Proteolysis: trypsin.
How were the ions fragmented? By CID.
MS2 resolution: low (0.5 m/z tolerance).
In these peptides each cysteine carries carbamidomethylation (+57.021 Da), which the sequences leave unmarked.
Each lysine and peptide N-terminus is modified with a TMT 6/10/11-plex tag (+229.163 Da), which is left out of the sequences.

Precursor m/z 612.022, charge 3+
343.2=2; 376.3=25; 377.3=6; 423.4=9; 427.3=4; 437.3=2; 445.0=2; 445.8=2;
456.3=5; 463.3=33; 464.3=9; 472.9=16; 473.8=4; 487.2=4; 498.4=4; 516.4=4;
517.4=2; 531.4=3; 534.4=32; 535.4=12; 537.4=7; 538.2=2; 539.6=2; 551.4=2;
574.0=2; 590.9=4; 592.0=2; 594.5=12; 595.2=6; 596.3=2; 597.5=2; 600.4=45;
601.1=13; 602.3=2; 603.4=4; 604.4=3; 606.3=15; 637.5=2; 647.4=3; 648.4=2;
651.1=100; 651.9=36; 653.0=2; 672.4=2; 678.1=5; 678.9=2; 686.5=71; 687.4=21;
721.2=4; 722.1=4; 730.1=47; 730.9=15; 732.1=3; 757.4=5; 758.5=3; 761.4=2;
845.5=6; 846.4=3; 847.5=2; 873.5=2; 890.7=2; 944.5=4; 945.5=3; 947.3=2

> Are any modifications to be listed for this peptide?
Nope.

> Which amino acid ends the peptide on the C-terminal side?
Lysine, symbol K.

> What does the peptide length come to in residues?
Length: 13 residues.

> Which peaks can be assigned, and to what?
y1 +K (376.3), y2 +S (463.3), y3 +A (534.4), y4 +L (647.4), y5 +N (761.4), b6 (845.5), b6(2+) (423.4), b7 +V (944.5), b7(2+) (472.9), b9(2+) +EN (594.5), b10(2+) +L (651.1), b11(2+) +A (686.5), b12(2+) +S (730.1), precursor-18(3+) (606.3), y1+i (377.3), y2+i (464.3), y3+i (535.4), b6+i (846.4)

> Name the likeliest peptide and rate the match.
NSMVALVENLASK (99%)

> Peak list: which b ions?
b6, b7, b9, b10, b11 and b12.

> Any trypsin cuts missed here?
None were missed.

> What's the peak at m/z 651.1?
The ion b10(2+) accounts for m/z 651.1: the first 10 residues (NSMVALVENL), charge 2+.

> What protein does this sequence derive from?
Unconventional myosin-Ig (MYO1G, B0I1T2), residues 582 to 594.